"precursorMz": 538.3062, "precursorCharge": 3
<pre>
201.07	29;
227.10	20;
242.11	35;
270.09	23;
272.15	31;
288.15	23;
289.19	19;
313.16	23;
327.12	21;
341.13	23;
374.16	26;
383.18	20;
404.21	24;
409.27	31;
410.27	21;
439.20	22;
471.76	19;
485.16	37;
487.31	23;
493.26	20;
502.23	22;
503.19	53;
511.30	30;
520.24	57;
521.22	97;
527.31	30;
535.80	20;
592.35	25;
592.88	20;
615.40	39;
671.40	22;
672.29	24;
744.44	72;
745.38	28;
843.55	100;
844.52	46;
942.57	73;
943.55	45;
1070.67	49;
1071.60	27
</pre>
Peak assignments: 374.16 = y3 +QAR | 487.31 = y4 +L | 615.40 = y5 +K | 744.44 = y6 +E | 843.55 = y7 +V | 942.57 = y8 +V | 471.76 = y8(2+) | 1070.67 = y9 +Q | 535.80 = y9(2+) | 592.35 = y10(2+) +L | 272.15 = b3 +AAE | 341.13 = b4-18 | 327.12 = b7-18(2+) | 671.40 = b7 or y12(2+) | 745.38 = y6 13C | 844.52 = y7 13C | 943.55 = y8 13C | 1071.60 = y9 13C
Call: AAESALQVVEKLQAR
Match probability: 0.99
Mods: none; Formula: C69H121N21O23; Monoisotopic mass: 1611.8944 Da; Error: +1.5 ppm; From protein: Elongin-A (ELOA, Q14241); Position in protein: 2-16; Taxon: Homo sapiens

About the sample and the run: Derived from Homo sapiens. Sample conditions: strain: HEK293A; material: cells; genotype: co-transfected NTD-RRP1B and CTD-PP1g split TurboID; treatment: biotin labeling; time: 4 h biotin labeling; extract: streptavidin affinity purification, on-bead digestion. Digestion enzyme: trypsin. Data were collected with HCD fragmentation on LTQ Orbitrap. The fragment scans are low resolution (about ±0.5 m/z).